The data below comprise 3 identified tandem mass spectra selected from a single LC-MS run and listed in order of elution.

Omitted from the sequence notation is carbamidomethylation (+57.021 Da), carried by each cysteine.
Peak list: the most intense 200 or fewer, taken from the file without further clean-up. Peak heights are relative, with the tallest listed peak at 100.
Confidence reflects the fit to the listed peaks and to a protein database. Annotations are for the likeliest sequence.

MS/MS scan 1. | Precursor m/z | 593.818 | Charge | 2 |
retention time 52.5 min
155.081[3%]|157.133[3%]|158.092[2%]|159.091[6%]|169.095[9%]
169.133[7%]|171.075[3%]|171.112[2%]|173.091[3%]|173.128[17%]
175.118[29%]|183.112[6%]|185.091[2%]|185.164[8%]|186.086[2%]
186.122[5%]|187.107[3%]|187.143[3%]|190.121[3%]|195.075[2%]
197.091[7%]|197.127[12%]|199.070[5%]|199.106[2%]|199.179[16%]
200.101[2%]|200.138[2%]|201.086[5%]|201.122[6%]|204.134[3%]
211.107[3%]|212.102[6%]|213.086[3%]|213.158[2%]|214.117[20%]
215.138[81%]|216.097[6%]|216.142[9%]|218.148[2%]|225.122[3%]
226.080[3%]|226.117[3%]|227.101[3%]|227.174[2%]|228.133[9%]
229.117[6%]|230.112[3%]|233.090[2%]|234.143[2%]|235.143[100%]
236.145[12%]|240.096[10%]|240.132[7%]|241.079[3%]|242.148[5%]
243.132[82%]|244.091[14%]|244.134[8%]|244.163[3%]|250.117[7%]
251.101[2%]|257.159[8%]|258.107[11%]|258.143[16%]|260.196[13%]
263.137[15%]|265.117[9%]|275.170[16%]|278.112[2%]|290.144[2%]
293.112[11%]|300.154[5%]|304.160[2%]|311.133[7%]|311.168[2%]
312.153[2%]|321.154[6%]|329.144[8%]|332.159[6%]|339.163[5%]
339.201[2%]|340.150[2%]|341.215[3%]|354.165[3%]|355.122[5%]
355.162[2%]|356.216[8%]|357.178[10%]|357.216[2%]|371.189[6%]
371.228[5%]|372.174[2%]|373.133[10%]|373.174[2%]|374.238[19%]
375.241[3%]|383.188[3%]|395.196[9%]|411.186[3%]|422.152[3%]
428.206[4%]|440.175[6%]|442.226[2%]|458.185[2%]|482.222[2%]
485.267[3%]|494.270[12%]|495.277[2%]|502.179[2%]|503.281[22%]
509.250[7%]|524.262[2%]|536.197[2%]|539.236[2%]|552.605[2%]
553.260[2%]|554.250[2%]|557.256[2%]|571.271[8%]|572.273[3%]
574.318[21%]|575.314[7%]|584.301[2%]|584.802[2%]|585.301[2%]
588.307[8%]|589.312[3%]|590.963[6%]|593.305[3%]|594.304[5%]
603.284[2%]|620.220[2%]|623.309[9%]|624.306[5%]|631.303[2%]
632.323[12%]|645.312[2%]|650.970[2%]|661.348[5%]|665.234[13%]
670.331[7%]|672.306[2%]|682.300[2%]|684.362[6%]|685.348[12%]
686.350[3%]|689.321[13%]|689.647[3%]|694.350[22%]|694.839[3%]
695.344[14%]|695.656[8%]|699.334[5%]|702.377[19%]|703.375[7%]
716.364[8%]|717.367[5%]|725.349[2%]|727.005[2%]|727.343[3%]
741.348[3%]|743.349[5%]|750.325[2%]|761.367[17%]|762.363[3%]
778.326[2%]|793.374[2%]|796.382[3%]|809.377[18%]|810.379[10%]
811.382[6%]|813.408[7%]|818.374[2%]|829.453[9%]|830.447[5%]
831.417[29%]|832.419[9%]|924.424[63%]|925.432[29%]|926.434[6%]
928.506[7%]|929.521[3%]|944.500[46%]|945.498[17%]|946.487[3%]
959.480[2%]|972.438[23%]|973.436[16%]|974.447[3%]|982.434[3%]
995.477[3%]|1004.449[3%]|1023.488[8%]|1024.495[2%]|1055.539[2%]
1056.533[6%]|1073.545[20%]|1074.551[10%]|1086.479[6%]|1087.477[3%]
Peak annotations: internal AGA 200.10 | y2-H2O 200.14 | y2-NH3 201.12 | a2 215.14 | a2 M+1 216.14 | y2 218.15 | b2-H2O 225.12 | internal VGA 228.13 | internal EAG-H2O 240.10 | b2 243.13 | b2 M+1 244.13 | y3-H2O 257.16 | internal EAG 258.11 | y3-NH3 258.14 | y3 275.17 | internal AEV 300.15 | internal EAGA 329.14 | b3 356.22 | internal IEAG 371.19 | y4 374.24 | y4 M+1 375.24 | y5 503.28 | y6 574.32 | y8-NH3 685.35 | y8-NH3 M+1 686.35 | y8 702.38 | y8 M+1 703.38 | y9 831.42 | y9 M+1 832.42 | y10 944.50 | y10 M+1 945.50
Best candidate: ELIEAGAEVGAK - highly likely, 95%
Modifications: none; Bond coverage: 8 of 11

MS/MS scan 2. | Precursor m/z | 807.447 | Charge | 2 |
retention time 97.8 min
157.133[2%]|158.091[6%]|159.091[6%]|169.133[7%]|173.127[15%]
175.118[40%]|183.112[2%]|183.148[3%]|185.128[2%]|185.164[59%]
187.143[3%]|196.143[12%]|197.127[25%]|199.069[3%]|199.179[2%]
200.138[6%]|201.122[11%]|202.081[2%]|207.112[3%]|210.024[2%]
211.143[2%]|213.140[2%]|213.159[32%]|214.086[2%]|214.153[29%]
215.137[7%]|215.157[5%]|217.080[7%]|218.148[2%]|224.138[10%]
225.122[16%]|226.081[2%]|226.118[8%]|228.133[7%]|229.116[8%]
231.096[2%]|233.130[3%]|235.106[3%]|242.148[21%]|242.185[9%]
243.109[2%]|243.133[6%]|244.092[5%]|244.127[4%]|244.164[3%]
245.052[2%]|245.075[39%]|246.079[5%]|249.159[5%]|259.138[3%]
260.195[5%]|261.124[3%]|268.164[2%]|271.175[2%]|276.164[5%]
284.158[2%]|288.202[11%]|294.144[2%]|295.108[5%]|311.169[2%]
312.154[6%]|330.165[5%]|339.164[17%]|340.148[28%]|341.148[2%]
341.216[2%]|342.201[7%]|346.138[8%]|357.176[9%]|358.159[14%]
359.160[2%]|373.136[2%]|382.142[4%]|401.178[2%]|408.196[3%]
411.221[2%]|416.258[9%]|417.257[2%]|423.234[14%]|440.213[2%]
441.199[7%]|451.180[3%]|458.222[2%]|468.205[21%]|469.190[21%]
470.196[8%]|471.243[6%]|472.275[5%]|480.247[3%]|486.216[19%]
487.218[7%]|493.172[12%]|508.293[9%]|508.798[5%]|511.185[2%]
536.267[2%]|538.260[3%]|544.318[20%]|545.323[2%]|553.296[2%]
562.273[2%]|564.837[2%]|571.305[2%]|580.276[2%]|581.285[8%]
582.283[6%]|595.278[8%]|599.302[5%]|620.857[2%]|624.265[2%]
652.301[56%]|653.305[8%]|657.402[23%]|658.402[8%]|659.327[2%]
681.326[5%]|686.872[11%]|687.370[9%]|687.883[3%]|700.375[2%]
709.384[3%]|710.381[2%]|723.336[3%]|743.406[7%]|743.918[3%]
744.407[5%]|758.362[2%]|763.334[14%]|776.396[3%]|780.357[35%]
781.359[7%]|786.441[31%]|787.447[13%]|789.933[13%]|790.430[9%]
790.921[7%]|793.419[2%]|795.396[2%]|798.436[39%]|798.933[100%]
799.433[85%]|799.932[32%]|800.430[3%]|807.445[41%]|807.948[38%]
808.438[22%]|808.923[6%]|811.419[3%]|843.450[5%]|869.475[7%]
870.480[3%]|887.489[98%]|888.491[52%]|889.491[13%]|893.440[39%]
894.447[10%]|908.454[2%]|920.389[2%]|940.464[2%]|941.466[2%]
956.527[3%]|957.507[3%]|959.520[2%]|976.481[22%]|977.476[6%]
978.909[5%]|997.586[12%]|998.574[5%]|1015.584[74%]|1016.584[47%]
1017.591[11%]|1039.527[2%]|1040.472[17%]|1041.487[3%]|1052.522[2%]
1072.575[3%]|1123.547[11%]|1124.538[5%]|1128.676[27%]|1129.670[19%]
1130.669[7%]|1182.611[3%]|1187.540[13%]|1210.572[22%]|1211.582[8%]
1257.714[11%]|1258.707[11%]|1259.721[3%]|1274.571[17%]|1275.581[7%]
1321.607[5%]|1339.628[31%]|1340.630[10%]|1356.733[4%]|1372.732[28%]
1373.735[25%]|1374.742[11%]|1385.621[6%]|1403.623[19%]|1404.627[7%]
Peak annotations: y1-NH3 158.09 | y1 175.12 | internal LD-CO 201.12 | a2 214.15 | internal EL-CO 215.14 | a2 M+1 215.16 | internal DE-CO 217.08 | b2-H2O 224.14 | b2-NH3 225.12 | internal LD 229.12 | internal TE 231.10 | b2 242.15 | internal LK 242.19 | internal EL 243.13 | internal DE 245.08 | internal DE M+1 246.08 | y2-NH3 271.18 | y2 288.20 | b3-H2O 339.16 | b3-NH3 340.15 | b3-NH3 M+1 341.15 | b3 357.18 | internal LDE 358.16 | internal LDE M+1 359.16 | y3 416.26 | a4 458.22 | b4-H2O 468.21 | b4-NH3 469.19 | b4-NH3 M+1 470.20 | internal LDEL 471.24 | internal ELKT 472.28 | b4 486.22 | b4 M+1 487.22 | y8²⁺ 508.29 | y8²⁺ M+1 508.80 | y4 544.32 | y4 M+1 545.32 | y9²⁺ 564.84 | a5 571.31 | b5-H2O 581.29 | b5 599.30 | y5 657.40 | y5 M+1 658.40 | y11²⁺ 686.87 | y11²⁺ M+1 687.37 | b6-H2O 709.38 | b6-H2O M+1 710.38 | y12²⁺ 743.41 | y6 786.44 | y6 M+1 787.45 | precursor-H2O²⁺ 798.44 | precursor-NH3²⁺ 798.93 | precursor-NH3²⁺ M+1 799.43 | precursor-NH3²⁺ M+2 799.93 | precursor-NH3²⁺ M+3 800.43 | precursor²⁺ 807.45 | precursor²⁺ M+1 807.95 | b7-NH3 811.42 | y7-H2O 869.48 | y7-H2O M+1 870.48 | y7 887.49 | y7 M+1 888.49 | y7 M+2 889.49 | b8-NH3 940.46 | b8-NH3 M+1 941.47 | y8-H2O 997.59 | y8 1015.58 | y8 M+1 1016.58 | y8 M+2 1017.59 | y9 1128.68 | y9 M+1 1129.67 | y9 M+2 1130.67 | y10 1257.71 | y10 M+1 1258.71 | y10 M+2 1259.72 | y11 1372.73 | y11 M+1 1373.74 | y11 M+2 1374.74
Best candidate: QLDELKTELQQLR - almost certain, 99%
Modifications: none; Bond coverage: 12 of 12

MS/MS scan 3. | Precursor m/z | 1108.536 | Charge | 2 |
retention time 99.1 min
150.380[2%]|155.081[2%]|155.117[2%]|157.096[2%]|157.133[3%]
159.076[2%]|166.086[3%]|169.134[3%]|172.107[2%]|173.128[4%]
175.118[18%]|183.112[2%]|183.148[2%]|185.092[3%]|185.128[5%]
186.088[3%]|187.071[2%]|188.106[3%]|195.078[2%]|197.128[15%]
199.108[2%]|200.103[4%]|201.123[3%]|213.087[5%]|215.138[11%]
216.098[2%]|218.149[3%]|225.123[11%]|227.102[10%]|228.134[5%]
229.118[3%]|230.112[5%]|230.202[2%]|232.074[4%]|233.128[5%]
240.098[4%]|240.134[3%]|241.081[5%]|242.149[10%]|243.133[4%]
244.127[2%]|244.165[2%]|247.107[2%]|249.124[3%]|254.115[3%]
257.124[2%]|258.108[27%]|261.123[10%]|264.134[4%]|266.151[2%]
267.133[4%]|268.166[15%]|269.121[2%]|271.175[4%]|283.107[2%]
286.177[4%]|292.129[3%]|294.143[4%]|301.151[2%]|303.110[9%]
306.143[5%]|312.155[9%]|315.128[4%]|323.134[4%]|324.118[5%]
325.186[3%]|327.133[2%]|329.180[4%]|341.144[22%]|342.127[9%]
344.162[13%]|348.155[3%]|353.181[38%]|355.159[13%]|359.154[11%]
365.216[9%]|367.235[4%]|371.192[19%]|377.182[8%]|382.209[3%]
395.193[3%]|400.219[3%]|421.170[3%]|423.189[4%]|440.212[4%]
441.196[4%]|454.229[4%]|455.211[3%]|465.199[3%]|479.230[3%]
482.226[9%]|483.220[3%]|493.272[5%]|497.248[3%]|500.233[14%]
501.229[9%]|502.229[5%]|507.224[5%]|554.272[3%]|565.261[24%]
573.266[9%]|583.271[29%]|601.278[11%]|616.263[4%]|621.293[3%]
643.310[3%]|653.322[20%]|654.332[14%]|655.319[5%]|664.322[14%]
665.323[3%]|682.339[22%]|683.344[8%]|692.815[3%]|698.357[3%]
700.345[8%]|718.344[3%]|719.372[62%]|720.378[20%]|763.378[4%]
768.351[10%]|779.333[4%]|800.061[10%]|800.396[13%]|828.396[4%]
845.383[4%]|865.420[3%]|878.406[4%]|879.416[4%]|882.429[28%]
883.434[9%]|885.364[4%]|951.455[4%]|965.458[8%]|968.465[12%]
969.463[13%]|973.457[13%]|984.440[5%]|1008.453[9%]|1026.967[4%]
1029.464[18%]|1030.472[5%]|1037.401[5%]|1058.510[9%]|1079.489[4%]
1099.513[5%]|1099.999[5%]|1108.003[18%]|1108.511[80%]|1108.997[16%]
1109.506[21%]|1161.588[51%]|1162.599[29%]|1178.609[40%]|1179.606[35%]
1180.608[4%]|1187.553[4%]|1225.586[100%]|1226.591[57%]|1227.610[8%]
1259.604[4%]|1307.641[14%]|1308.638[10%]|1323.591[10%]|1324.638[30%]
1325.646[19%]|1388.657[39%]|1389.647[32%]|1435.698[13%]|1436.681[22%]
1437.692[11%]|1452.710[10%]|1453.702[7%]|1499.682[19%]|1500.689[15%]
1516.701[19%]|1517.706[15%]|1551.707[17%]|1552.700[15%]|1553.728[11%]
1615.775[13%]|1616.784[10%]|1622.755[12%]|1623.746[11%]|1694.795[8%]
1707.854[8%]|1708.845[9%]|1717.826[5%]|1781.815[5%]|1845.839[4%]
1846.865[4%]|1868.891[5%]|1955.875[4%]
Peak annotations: internal PV-CO 169.13 | internal PV 197.13 | internal PE-CO 199.11 | y2-NH3 201.12 | a2 215.14 | y2 218.15 | b2-H2O 225.12 | internal PE 227.10 | internal VQ 228.13 | internal QE-CO 230.11 | internal YP-CO 233.13 | internal QE-H2O 240.10 | internal LQ 242.15 | b2 243.13 | internal QE 258.11 | internal YP 261.12 | internal QY-CO 264.13 | internal QY 292.13 | internal TVQ 329.18 | internal QET-H2O 341.14 | internal PVM[Oxidation] 344.16 | b3-H2O 353.18 | internal PEQ 355.16 | internal QET 359.15 | y3 365.22 | b3 371.19 | b4-H2O 482.23 | y4 493.27 | b4 500.23 | internal PEQF 502.23 | internal YPVM[Oxidation] 507.22 | internal PEQFA 573.27 | b5-H2O 583.27 | b5 601.28 | b6-H2O 682.34 | b6-H2O M+1 683.34 | b6 700.35 | y6 719.37 | y6 M+1 720.38 | b7 828.40 | y7 882.43 | y7 M+1 883.43 | b8-H2O 973.46 | y8 1029.46 | y8 M+1 1030.47 | precursor-H2O²⁺ 1099.51 | precursor-NH3²⁺ 1100.00 | y10-CH4SO 1161.59 | y10-CH4SO M+1 1162.60 | y10 1225.59 | y10 M+1 1226.59 | y11 1388.66 | y12-CH4SO 1452.71 | y12-CH4SO M+1 1453.70 | y12-NH3 1499.68 | y12-NH3 M+1 1500.69 | y12 1516.70 | y12 M+1 1517.71 | y13 1615.78 | y13 M+1 1616.78 | y15 1845.84
Best candidate: ELQETVQYPVM[Oxidation]YPEQFAK - almost certain, 99%
Modifications: oxidation on M11; Bond coverage: 13 of 17

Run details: Protease used: trypsin. Data acquired on Q Exactive.